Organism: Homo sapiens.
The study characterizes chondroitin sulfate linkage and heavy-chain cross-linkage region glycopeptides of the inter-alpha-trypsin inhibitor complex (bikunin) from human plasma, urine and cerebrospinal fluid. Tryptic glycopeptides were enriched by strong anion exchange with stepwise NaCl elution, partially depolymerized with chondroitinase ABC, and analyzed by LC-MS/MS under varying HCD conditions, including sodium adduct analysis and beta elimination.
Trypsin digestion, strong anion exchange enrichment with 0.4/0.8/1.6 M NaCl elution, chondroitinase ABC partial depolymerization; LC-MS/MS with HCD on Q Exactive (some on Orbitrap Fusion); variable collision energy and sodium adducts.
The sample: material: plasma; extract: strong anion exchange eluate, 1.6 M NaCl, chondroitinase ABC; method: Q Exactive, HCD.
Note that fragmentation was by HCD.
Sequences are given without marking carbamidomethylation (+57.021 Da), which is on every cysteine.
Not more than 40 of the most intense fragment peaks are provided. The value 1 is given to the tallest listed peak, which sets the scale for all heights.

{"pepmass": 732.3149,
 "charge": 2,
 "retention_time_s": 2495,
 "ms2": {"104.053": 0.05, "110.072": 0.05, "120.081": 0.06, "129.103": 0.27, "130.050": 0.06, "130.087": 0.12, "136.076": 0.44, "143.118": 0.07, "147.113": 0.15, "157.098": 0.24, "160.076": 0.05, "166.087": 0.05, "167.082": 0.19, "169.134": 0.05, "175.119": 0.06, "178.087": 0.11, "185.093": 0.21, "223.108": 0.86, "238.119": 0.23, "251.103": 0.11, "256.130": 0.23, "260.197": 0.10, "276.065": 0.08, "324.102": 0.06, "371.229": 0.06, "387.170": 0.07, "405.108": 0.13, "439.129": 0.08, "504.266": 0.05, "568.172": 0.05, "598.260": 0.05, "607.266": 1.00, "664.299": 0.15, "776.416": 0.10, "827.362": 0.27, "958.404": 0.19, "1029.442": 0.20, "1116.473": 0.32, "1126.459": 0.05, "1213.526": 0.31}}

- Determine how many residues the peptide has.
  The peptide has 12 residues.

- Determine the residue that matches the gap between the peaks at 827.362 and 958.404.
  The interval measures 131.042 and matches methionine (M), residue mass 131.040.

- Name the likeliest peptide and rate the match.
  {"SYPSAMYCDELK": "99%"}

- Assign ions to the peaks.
  104.053 (M immonium), 129.103 (y1-H2O), 130.087 (y1-NH3), 136.076 (Y immonium), 147.113 (y1), 157.098 (internal PS-CO), 167.082 (internal PS-H2O), 185.093 (internal PS), 223.108 (a2), 238.119 (internal PSA-H2O), 251.103 (b2), 256.130 (internal PSA), 260.197 (y2), 276.065 (internal CD), 324.102 (internal YC), 371.229 (y3-H2O), 387.170 (internal PSAM), 405.108 (internal CDE), 439.129 (internal YCD), 504.266 (y4), 568.172 (internal YCDE), 598.260 (y10-H2O(2+)), 607.266 (y10(2+)), 664.299 (y5), 827.362 (y6), 958.404 (y7), 1029.442 (y8), 1116.473 (y9), 1213.526 (y10)